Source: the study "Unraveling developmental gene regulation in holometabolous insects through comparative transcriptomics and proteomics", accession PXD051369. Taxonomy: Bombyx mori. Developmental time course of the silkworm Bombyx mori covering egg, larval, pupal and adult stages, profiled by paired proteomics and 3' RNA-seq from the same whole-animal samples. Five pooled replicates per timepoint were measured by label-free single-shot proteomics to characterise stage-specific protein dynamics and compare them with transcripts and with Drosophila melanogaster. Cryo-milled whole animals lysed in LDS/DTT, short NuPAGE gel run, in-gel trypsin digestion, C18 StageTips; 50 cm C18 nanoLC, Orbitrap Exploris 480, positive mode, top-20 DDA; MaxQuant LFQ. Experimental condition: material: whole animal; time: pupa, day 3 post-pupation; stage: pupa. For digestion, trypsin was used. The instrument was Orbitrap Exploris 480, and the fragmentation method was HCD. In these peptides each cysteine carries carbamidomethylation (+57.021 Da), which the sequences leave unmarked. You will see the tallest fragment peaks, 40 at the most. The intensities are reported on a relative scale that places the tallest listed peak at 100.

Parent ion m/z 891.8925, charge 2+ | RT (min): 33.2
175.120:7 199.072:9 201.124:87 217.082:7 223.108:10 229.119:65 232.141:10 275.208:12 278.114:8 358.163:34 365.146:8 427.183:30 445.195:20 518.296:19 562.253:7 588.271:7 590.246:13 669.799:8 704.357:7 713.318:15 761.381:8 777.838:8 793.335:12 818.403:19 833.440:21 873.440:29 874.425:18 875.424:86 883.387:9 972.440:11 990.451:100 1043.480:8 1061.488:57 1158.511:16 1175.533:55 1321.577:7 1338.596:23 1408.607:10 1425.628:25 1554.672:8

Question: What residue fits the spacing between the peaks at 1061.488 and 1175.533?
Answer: The observed gap, 114.045, agrees with the residue mass of asparagine (N), 114.043.

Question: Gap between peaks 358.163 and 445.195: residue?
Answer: Gap: 87.032 | Match: serine (S) | Residue mass: 87.032

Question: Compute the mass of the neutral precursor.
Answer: Evaluating 2 × (m/z − 1.00728) gives 1781.770 Da.

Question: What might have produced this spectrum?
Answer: DLESYNAN(deam)GGGGEGGEKK (99%)

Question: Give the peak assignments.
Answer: ES-H2O internal = 199.07, a2 = 201.12, ES internal = 217.08, b2 = 229.12, y2 = 275.21, YN internal = 278.11, b3 = 358.16, SYN internal = 365.15, b4-H2O = 427.18, b4 = 445.20, y5 = 518.30, y13^2 = 588.27, b5-H2O = 590.25, y14^2 = 669.80, y7 = 704.36, y15^2 = 713.32, y8 = 761.38, y16^2 = 777.84, b7 = 793.34, y9 = 818.40, y10 = 875.42, parent-NH3^2 = 883.39, y11-H2O = 972.44, y11 = 990.45, y12-H2O = 1043.48, y12 = 1061.49, y13-NH3 = 1158.51, y13 = 1175.53, y14-NH3 = 1321.58, y14 = 1338.60, y15-NH3 = 1408.61, y15 = 1425.63, y16 = 1554.67

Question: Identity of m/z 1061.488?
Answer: Identity of m/z 1061.488: y12 - the last 12 residues (ANGGGGEGGEKK), charge 1+.